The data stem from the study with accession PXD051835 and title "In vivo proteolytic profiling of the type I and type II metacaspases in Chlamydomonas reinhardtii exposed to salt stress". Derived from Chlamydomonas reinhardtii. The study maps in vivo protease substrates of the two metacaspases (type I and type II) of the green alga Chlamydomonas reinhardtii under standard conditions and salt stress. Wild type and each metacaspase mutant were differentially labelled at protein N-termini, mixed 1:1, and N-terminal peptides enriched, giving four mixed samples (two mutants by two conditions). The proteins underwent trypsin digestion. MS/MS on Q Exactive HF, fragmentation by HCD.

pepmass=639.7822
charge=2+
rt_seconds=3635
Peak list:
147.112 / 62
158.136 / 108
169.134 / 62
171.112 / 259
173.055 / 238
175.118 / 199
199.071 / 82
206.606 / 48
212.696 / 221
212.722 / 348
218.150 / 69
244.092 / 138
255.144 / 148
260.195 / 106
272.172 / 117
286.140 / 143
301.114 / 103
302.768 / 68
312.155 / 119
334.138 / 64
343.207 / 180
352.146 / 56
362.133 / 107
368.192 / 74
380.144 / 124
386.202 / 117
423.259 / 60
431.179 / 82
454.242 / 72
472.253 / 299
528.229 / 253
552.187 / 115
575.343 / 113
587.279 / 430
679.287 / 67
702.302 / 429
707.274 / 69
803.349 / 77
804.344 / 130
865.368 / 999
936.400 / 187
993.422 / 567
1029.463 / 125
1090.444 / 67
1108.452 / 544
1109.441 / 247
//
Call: GLDGAYDDEAPR, almost certain, 99%
Theoretical neutral mass: 1277.5524 Da
Precursor error: -2.0 ppm
Share of listed intensity explained: 60%
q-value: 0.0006
Protein's organism: Chlamydomonas reinhardtii
Observed mass: 1277.550 Da
Stretches of unproven order: G1-L2
Peak identities:
171.112,b2
173.055,internal DG
175.118,y1
244.092,internal DGA
255.144,y2-NH3
272.172,y2
286.140,b3
343.207,y3
454.242,y4-H2O
472.253,y4
587.279,y5
702.302,y6
865.368,y7
936.400,y8
993.422,y9
1090.444,y10-H2O
1108.452,y10